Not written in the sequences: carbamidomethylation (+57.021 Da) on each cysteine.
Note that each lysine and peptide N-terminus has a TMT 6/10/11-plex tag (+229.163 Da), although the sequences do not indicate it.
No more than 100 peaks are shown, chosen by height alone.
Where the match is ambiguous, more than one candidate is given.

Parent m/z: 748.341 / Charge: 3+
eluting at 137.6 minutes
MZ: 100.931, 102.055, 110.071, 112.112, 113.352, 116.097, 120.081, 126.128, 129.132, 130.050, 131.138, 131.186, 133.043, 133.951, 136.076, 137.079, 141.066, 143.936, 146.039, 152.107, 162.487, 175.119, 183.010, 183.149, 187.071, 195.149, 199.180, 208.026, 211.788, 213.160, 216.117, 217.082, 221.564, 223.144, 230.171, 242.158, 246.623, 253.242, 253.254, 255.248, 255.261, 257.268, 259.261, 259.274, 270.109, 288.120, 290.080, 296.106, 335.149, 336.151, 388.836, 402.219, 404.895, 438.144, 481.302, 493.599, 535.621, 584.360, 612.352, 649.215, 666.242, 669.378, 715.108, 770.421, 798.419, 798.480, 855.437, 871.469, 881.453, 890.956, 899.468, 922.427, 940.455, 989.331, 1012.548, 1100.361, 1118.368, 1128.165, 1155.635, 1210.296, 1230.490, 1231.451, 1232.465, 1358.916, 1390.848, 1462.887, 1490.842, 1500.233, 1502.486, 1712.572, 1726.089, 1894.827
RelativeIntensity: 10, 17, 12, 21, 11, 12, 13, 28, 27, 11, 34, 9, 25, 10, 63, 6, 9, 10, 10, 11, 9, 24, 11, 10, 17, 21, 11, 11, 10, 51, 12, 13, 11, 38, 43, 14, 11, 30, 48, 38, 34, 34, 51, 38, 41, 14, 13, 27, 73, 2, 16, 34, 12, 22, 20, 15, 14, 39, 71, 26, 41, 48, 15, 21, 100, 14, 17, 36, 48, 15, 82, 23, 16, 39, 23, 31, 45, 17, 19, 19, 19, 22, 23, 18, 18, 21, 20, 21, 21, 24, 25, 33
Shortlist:
1. DGPLGETILECYNCGCR - 0.99
Elemental formula: C89[13C]4H148N25[15N]O32S3
Explained intensity: 50%
Bond coverage: 11 of 16
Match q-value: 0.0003
Neutral mass: 2242.001 Da
Assigned peaks: b6 at 798.419, b7 at 899.468, y2 at 335.149, b4 at 612.352, imm. Y at 136.076, b7-H2O at 881.453, b5 at 669.378, y8 at 1118.368, tag ion at 230.171, internal-GET-H2O at 270.109, y5 at 666.242, y7 at 989.331, a4 at 584.360, a7 at 871.469, reporter ion at 131.138, b2 at 402.219, y8-H2O at 1100.361, reporter ion at 126.128, reporter ion at 129.132, y5-NH3 at 649.215, imm. C(cam) at 133.043, y1 at 175.119, y9 iso1 at 1232.465, b8 at 1012.548, internal-CYN at 438.144, y9 at 1231.451, a6 at 770.421, imm. E at 102.055, internal-GET at 288.120, imm. Y iso1 at 137.079, y2 iso1 at 336.151

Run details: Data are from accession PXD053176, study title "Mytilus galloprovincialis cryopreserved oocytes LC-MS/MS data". Species: Mytilus galloprovincialis. Protein extraction, acetone precipitation, TCEP reduction, iodoacetamide alkylation, trypsin digestion, TMT10plex labelling, multiplexing and pre-fractionation into 8 fractions; LC-ESI-MS/MS on an LTQ Orbitrap Elite. The protease here was trypsin. Tandem mass spectra were obtained on LTQ Orbitrap Elite.